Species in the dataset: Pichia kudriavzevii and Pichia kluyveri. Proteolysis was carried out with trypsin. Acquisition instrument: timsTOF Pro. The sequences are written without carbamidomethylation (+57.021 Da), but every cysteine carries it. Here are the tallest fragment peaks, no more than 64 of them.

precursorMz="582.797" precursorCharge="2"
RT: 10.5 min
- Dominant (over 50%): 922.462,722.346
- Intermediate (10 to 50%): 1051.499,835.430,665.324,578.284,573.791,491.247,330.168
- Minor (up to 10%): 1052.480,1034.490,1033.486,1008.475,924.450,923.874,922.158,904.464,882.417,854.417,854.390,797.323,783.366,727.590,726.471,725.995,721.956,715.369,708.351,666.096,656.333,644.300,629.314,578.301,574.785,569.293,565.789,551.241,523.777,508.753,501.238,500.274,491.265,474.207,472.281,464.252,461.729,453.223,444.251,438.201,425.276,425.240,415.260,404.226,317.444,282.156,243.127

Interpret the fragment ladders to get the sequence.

For precursor m/z 582.797 and charge 2+: neutral mass 1163.579 Da.

y series read C-terminus first; origin at water plus a proton (19.018):
y(n) 404.226: +385.208 = an unresolved gap
y(n) 491.265: +87.039 = S
y(n) 665.324: +174.059 = possibly S + S
y(n) 722.346: +57.022 = G
y(n) 835.430: +113.084 = L/I
y(n) 922.462: +87.032 = S
y(n) 1051.499: +129.037 = E
End of the y ladder to MH+: 113.09 = L/I

The b series is read from the N-terminus and starts from a proton (1.007):
b(n) 330.168: +329.161 = an unresolved gap
b(n) 500.274: +170.106 = perhaps A + V, or G + L/I (order unknown)

Putting the steps together: LESLG<174.059>S<385.208>. This is not a full sequence. Leu and Ile weigh the same, so both are written L.

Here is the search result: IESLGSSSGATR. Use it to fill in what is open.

174.059: SS, 174.064 by calculation
385.208: GATR, 385.207 by calculation
The whole peptide comes to 1163.578 Da, against 1163.579 measured.

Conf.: 99%
Fragment matches: y4 (404.23), y5 (491.27), y7 (665.32), y8 (722.35), y9 (835.43), y10 (922.46), y10 2+ (461.73), y11 (1051.50), b3 (330.17), b5 (500.27), y10-NH3 2+ (453.22), y11-H2O (1033.49), y11-NH3 (1034.49), b4-H2O (425.24), b6-H2O (569.29), b7-H2O (656.33), a5 (472.28), precursor-H2O 2+ (573.79)